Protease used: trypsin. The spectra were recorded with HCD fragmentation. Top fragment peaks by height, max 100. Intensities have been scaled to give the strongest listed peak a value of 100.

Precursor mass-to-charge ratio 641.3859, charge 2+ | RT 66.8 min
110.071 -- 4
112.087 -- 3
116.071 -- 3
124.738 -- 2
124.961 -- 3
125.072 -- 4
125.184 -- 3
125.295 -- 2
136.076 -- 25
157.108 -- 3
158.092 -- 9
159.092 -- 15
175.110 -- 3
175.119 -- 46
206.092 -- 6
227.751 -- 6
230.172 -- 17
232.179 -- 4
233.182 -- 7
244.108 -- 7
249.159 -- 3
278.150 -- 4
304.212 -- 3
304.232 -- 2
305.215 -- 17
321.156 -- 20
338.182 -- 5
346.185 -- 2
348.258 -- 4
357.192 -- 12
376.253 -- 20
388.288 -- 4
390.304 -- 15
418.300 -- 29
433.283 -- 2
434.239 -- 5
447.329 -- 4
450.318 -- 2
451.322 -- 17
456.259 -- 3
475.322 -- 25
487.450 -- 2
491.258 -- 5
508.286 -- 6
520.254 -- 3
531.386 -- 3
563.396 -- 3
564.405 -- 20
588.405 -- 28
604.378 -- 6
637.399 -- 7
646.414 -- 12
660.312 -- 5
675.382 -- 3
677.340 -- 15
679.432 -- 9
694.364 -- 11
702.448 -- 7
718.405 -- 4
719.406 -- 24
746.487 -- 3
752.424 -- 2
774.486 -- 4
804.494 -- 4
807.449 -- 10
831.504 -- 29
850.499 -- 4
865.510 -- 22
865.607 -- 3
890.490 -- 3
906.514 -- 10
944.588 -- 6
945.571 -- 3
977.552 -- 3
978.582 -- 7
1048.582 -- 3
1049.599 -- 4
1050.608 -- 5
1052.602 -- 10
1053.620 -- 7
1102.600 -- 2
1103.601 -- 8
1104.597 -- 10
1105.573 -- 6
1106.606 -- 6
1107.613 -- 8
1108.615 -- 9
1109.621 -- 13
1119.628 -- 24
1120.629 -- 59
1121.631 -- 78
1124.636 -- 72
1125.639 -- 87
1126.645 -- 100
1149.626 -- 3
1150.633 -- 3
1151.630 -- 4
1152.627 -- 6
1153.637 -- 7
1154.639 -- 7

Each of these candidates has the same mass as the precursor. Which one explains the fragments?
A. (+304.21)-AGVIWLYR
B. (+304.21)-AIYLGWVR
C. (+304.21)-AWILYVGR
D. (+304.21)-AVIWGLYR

The answer is D. Matched b and y ions: 6 for A, 3 for B, 3 for C and 12 for D.

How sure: near certain
Peak labels:
| m/z | ion |
|---|---|
| 112.087 | immonium R-NH3 |
| 136.076 | immonium Y |
| 157.108 | y1-H2O |
| 158.092 | y1-NH3 |
| 159.092 | immonium W |
| 175.119 | y1 |
| 305.215 | whole tag |
| 321.156 | y2-NH3 |
| 338.182 | y2 |
| 348.258 | a1 |
| 357.192 | int. IWG |
| 376.253 | b1 |
| 434.239 | y3-NH3 |
| 447.329 | a2 |
| 456.259 | int. VIWG |
| 475.322 | b2 |
| 491.258 | y4-NH3 |
| 508.286 | y4 |
| 520.254 | int. WGLY |
| 588.405 | b3 |
| 677.340 | y5-NH3 |
| 694.364 | y5 |
| 746.487 | a4 |
| 774.486 | b4 |
| 807.449 | y6 |
| 831.504 | b5 |
| 906.514 | y7 |
| 944.588 | b6 |